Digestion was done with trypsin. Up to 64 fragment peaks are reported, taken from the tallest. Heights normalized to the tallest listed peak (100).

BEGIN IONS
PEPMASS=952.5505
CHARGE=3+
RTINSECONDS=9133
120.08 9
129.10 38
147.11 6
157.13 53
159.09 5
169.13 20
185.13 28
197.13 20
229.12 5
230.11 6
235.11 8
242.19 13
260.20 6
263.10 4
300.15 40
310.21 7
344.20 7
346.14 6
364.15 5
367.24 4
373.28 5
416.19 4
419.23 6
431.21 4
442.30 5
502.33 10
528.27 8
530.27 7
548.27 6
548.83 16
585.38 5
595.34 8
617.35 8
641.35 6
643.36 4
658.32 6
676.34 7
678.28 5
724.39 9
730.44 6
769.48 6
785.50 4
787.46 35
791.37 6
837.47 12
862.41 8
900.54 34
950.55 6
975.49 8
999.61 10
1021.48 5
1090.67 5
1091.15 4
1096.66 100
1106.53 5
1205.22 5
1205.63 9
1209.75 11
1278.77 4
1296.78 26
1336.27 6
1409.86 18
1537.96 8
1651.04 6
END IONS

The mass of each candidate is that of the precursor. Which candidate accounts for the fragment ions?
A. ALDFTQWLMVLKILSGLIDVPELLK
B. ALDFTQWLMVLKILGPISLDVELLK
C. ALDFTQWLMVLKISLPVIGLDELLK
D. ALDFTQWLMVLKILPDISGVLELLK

It's C: ALDFTQWLMVLKISLPVIGLDELLK. The number of matched b and y ions is 22 for A, 20 for B, 27 for C and 20 for D.

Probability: 99%
Fragment ions: F immonium (120.08) | y1-H2O (129.10) | y1 (147.11) | a2 (157.13) | W immonium (159.09) | internal PV-CO (169.13) | b2 (185.13) | internal PV (197.13) | internal LD (229.12) | internal TQ (230.11) | internal DF-CO (235.11) | y2-H2O (242.19) | y2 (260.20) | internal DF (263.10) | b3 (300.15) | internal LPV (310.21) | internal LMV (344.20) | internal DFT-H2O (346.14) | internal DFT (364.15) | internal PVIG (367.24) | y3 (373.28) | internal TQW (416.19) | internal WLM (431.21) | internal LKIS (442.30) | y4 (502.33) | b5 (548.27) | y10^2+ (548.83) | internal PVIGLD (595.34) | y5 (617.35) | b6-H2O (658.32) | b6 (676.34) | y6 (730.44) | y14^2+ (769.48) | y7 (787.46) | b7 (862.41) | y8 (900.54) | b8 (975.49) | y9 (999.61) | y19^2+ (1090.67) | y10 (1096.66) | b9 (1106.53) | y21^2+ (1205.22) | y11 (1209.75) | y12 (1296.78) | y23^2+ (1336.27) | y13 (1409.86) | y14 (1537.96) | y15 (1651.04)